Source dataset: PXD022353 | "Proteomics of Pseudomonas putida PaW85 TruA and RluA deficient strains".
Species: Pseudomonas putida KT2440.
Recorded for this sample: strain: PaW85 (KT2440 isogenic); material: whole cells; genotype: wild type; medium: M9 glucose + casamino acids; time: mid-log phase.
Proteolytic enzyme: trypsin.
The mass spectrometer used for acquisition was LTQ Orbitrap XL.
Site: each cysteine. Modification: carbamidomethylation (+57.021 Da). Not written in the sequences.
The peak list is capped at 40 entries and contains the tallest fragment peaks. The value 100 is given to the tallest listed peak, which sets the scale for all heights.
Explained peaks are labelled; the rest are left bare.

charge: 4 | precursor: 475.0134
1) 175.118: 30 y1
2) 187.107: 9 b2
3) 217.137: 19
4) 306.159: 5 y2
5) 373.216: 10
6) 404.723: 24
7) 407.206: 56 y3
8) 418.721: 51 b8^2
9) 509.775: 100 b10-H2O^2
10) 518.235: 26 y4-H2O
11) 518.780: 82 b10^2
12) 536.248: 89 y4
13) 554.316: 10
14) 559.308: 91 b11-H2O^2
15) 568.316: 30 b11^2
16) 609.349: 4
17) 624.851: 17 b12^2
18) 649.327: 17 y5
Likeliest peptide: VSGRGELHLSVLIETMR - 99%
Modifications: none; Chemical formula: C81H141N25O25S; Mass error: -0.3 ppm; Explained intensity: 90%; Bonds covered: 9 of 16; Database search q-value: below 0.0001; Source protein: Large ribosomal subunit assembly factor BipA (typA, Q88CY5); Taxon: Pseudomonas putida